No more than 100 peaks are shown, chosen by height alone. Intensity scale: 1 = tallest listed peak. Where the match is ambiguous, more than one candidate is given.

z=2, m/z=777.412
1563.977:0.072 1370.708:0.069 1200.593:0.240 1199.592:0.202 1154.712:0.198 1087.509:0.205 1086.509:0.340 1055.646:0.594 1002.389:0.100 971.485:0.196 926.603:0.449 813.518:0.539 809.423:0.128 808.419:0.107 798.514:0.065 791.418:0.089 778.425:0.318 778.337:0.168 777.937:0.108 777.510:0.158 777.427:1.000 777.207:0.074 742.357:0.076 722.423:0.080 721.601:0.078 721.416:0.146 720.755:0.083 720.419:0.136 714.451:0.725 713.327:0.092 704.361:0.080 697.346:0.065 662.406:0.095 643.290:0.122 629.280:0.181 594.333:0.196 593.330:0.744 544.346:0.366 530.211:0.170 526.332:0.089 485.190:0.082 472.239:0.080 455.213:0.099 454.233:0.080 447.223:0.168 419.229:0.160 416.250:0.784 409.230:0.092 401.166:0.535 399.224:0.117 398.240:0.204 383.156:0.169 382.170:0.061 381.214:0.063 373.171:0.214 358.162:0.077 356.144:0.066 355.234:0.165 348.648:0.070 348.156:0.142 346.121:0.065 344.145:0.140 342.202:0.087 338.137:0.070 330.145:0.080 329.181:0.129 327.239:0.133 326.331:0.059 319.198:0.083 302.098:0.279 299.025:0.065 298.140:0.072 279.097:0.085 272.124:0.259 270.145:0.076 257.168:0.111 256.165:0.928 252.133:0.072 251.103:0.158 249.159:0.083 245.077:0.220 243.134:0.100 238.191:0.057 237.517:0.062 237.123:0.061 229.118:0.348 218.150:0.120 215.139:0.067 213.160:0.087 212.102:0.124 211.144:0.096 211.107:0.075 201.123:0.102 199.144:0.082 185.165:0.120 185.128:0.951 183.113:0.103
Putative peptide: ALAVIDYSQPSYVK (99%)
PTMs: none
Formula: C72H112N16O22
Intensity explained: 28%
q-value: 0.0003
Measured neutral mass: 1552.809 Da
Stretches of unproven order: A1-L2, S8-Q9, P10-K14
Peak labels: 185.128 (b2), 256.165 (b3), 257.168 (b3 isotope), 327.239 (a4), 330.145 (internal PSY-H2O), 348.156 (internal PSY), 355.234 (b4), 399.224 (internal AVID), 447.223 (internal PSYV), 593.330 (y5), 594.333 (y5 isotope), 704.361 (y6-NH3), 808.419 (y7), 971.485 (y8), 1086.509 (y9), 1087.509 (y9 isotope), 1199.592 (y10), 1200.593 (y10 isotope)

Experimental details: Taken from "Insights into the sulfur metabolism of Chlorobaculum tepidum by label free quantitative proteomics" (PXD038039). The sample was obtained from Chlorobaculum tepidum TLS. The enzyme used for digestion was trypsin. Fragmentation type: HCD.